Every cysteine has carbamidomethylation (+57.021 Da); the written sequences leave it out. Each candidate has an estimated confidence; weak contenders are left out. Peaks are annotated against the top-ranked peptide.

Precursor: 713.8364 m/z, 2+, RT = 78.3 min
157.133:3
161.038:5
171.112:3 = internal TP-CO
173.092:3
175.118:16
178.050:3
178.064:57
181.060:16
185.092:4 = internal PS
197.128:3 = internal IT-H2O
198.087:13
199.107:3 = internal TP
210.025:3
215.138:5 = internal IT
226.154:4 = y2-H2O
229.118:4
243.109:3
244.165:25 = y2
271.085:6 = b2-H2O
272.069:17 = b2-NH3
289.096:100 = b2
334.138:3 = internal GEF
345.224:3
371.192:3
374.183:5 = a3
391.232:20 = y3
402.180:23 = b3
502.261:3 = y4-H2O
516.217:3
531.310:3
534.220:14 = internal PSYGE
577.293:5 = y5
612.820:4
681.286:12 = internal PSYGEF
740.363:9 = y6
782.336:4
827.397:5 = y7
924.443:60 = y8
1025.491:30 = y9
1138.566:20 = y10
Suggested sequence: CQITPSYGEFPK [99%]
Chemical formula: C64H95N15O20S; Matched intensity: 73%; Bond coverage: 8 of 11; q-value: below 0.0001; Protein: Iron-sulfur cluster-binding protein (SPO2041, Q5LRT3); Observed mass: 1425.658 Da

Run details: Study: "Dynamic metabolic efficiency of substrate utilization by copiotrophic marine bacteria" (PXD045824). The study covers Alteromonas macleodii and Ruegeria pomeroyi DSS-3. Sample details: strain: DSS-3; material: cells; medium: acetate. The sample was digested using trypsin. Measured on Orbitrap Fusion.